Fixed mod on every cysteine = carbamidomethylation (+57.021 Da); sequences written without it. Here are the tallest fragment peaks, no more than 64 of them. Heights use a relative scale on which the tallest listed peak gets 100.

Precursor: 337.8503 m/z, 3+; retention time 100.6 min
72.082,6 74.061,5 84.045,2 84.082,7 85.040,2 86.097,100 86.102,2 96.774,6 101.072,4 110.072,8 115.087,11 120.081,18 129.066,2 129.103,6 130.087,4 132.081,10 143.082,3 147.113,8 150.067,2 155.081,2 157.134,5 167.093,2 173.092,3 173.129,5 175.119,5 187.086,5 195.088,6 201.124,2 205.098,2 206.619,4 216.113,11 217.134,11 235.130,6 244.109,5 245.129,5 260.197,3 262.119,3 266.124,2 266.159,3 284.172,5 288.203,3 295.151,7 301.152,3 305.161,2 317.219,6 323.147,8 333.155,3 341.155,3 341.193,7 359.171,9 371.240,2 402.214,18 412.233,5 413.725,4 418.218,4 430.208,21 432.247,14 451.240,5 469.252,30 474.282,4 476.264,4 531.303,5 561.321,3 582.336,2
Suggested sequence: PFGGALGAGHK (prob. 99%)
Modified residues: none; Elemental formula: C46H70N14O12; Calculated monoisotopic mass: 1010.5298 Da; Mass error: -0.7 ppm; Intensity explained: 66%; Bond coverage: 8 of 10; Order not fixed by the main ion series: P1-F2
Annotation: {"74.06": "y1++", "84.08": "immonium K-NH3", "86.10": "immonium L/I", "101.07": "int. GA-CO", "110.07": "immonium H", "120.08": "immonium F", "129.07": "int. GA", "129.10": "y1-H2O+", "130.09": "y1-NH3+", "147.11": "y1+", "167.09": "int. GH-CO", "195.09": "int. GH", "205.10": "int. FG", "206.62": "y4++", "217.13": "a2+", "235.13": "y5++", "245.13": "b2+", "262.12": "int. FGG", "266.12": "int. AGH", "266.16": "y2-H2O+", "284.17": "y2+", "323.15": "int. GAGH", "333.16": "int. FGGA", "341.19": "y3+", "359.17": "b4+", "402.21": "a5+", "412.23": "y4+", "430.21": "b5+", "469.25": "y5+", "582.34": "y6+"}

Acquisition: Enzymatic digestion was performed using trypsin. The mass spectrometer used was Q Exactive, with HCD as the fragmentation method.